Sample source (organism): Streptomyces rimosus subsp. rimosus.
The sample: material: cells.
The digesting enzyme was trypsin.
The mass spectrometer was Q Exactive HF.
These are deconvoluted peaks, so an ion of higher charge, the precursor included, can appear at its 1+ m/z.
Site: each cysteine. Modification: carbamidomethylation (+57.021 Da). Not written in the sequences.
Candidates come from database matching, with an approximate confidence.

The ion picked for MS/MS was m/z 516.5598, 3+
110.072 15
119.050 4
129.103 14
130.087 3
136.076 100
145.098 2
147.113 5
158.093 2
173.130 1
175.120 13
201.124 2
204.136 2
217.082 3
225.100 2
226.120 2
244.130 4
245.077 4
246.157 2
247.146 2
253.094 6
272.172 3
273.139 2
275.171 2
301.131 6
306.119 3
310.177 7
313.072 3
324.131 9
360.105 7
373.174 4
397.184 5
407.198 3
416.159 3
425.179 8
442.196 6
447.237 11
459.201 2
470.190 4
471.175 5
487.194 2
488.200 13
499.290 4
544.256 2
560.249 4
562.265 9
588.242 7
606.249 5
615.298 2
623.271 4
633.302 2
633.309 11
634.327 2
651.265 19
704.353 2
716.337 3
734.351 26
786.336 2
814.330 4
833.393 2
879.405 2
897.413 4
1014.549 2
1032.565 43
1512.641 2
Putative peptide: KDEDYYTADHYK
Reliability: 99%
Alternatives: none close
Elemental formula: C69H94N16O25
Error: -0.0 ppm
Matched intensity: 69%
Bonds covered: 10 of 11
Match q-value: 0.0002
Source protein: Guanyl-specific ribonuclease Sa3 (rnaSA1, A0ABY3YWK2)
Protein positions: 126-137
Taxon: Streptomyces rimosus
Fragment matches:
* 147.113 = y1
* 310.177 = y2
* 447.237 = y3
* 562.265 = y4
* 633.302 = y5
* 734.351 = y6
* 897.413 = y7
* 244.130 = b2
* 373.174 = b3
* 488.200 = b4
* 651.265 = b5
* 814.330 = b6
* 129.103 = y1-H2O
* 130.087 = y1-NH3
* 544.256 = y4-H2O
* 716.337 = y6-H2O
* 879.405 = y7-H2O
* 226.120 = b2-H2O
* 470.190 = b4-H2O
* 471.175 = b4-NH3
* 623.271 = a5
* 786.336 = a6
* 217.082 = DE-CO internal
* 225.100 = DH-CO internal
* 245.077 = DE internal
* 253.094 = DH internal
* 301.131 = HY internal
* 324.131 = ADH internal
* 360.105 = DED internal
* 416.159 = DHY internal
* 425.179 = TADH internal
* 487.194 = ADHY internal
* 110.072 = Imm-H
* 136.076 = Imm-Y